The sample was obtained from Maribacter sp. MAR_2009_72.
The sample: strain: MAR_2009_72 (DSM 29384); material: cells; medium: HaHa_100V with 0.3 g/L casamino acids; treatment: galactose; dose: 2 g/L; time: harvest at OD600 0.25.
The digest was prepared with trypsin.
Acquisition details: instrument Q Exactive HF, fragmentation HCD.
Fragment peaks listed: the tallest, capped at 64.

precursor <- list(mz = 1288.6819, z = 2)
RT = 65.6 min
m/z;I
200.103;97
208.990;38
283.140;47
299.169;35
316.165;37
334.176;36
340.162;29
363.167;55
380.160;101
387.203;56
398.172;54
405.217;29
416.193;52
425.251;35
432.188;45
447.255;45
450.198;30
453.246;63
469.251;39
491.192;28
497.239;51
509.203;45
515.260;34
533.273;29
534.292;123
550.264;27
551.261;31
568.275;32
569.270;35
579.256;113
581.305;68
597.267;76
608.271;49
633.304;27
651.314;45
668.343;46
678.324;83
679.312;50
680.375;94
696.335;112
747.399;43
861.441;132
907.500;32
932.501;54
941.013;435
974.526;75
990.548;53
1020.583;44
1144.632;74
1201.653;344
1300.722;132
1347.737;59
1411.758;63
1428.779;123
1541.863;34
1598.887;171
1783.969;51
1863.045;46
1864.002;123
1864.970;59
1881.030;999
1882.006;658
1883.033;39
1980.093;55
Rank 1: AQYSFVPGQGIQVGGLINNVSTQAK
Reliability: 99%
Competing matches: none in contention
PTMs: none | Chemical formula: C114H182N32O36 | Matched intensity: 73% | Bonds covered: 17 of 24 | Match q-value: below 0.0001
What each peak is:
  200.103 b2
  283.140 internal PGQ
  299.169 internal QGI
  316.165 internal SFV-H2O
  334.176 internal SFV
  340.162 internal PGQG
  363.167 b3
  380.160 internal YSF-H2O
  398.172 internal YSF
  432.188 b4-H2O
  447.255 y4
  450.198 b4
  453.246 internal PGQGI
  497.239 internal YSFV
  534.292 y5
  569.270 a5
  579.256 b5-H2O
  581.305 internal PGQGIQ
  597.267 b5
  668.343 a6
  678.324 b6-H2O
  679.312 b6-NH3
  696.335 b6
  747.399 y7
  861.441 y8
  932.501 y19-NH3 2+
  941.013 y19 2+
  974.526 y9
  990.548 y20 2+
  1144.632 y11
  1201.653 y12
  1300.722 y13
  1411.758 y14-NH3
  1428.779 y14
  1541.863 y15
  1598.887 y16
  1783.969 y18
  1864.002 y19-NH3
  1881.030 y19
  1980.093 y20